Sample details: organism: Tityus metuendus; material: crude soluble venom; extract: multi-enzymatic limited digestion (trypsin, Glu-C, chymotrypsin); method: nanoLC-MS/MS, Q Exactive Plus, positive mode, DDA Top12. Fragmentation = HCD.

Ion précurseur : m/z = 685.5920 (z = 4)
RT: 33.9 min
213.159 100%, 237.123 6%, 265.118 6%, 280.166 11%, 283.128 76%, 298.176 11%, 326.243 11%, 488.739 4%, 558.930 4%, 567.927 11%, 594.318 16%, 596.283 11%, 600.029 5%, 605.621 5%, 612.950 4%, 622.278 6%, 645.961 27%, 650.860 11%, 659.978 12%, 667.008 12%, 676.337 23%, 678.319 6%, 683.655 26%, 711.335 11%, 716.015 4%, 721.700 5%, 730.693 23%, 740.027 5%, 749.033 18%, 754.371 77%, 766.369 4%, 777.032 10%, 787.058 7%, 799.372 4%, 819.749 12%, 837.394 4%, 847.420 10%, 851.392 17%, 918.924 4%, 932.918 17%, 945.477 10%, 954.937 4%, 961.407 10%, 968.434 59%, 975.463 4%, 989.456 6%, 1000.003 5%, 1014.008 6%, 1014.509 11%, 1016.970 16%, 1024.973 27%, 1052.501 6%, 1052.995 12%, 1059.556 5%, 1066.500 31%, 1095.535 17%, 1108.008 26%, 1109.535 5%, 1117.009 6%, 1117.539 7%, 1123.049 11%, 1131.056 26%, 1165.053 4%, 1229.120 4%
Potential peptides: {"VILPNNDRHQITDTTNGHYAPVTY": 0.90}
Calculated monoisotopic mass: 2738.3412 Da; Mass error: -0.9 ppm; Explained intensity: 48%; Bond coverage: 10 of 23; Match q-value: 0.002; Neutral mass: 2738.339 Da
Ions assigned:
m/z 283.128: y2 +TY
m/z 213.159: b2 +VI
m/z 326.243: b3 +L
m/z 1059.556: b9
m/z 594.318: b10²⁺ +Q
m/z 650.860: b11²⁺ +I
m/z 945.477: b17²⁺
m/z 1014.008: b18²⁺ +H
m/z 676.337: b18³⁺
m/z 1095.535: b19²⁺ +Y
m/z 730.693: b19³⁺
m/z 1131.056: b20²⁺ +A
m/z 754.371: b20³⁺
m/z 1229.120: b22²⁺ +PV
m/z 819.749: b22³⁺
m/z 265.118: y2-H2O
m/z 280.166: internal PVT-H2O
m/z 298.176: internal PVT
m/z 1014.509: b18²⁺+i